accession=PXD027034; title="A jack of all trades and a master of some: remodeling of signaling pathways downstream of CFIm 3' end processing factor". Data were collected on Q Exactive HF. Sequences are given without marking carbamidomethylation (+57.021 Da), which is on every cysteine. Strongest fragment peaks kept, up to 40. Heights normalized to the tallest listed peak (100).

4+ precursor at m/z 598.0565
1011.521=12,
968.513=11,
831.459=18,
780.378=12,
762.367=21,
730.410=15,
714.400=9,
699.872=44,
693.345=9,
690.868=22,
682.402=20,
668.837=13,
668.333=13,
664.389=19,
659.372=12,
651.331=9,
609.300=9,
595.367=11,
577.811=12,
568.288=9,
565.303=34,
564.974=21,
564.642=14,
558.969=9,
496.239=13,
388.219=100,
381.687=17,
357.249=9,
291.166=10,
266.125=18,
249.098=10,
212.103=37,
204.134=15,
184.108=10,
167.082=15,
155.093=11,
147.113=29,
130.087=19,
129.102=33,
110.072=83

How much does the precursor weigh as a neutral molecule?
2388.197 Da, from (m/z − 1.00728) × 4.

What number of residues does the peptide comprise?
23 amino acid residues.

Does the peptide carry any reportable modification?
Yes, the following: phosphorylation on S3.

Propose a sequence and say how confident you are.
KRS(ph)IGASPNPFSVHTATAVPSGK (prob. 90%); KRSIGAS(ph)PNPFSVHTATAVPSGK (prob. 5%)
Positional isomers that this scan does not fully resolve.

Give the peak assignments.
mz,ion
147.113,y1
204.134,y2
291.166,y3
388.219,y4
659.372,y7
730.410,y8
831.459,y9
968.513,y10
577.811,y12++
699.872,y14++
693.345,b6
780.378,b7
496.239,b9++
129.102,y1-H2O
130.087,y1-NH3
690.868,y14-H2O++
595.367,b6-H3PO4
682.402,b7-H3PO4
762.367,b7-H2O
381.687,b7-H2O++
609.300,b11-H2O++
184.108,PN-CO internal
212.103,PN internal
568.288,PFSVH internal
110.072,Imm-H

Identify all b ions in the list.
b6, b7 and b9.

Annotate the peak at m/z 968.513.
Identity of m/z 968.513: y10 - the last 10 residues (HTATAVPSGK), charge 1+.

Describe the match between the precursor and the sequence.
A theoretical m/z of 598.0561 puts the error at +0.7 ppm.

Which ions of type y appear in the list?
y1, y2, y3, y4, y7, y8, y9, y10, y12 and y14.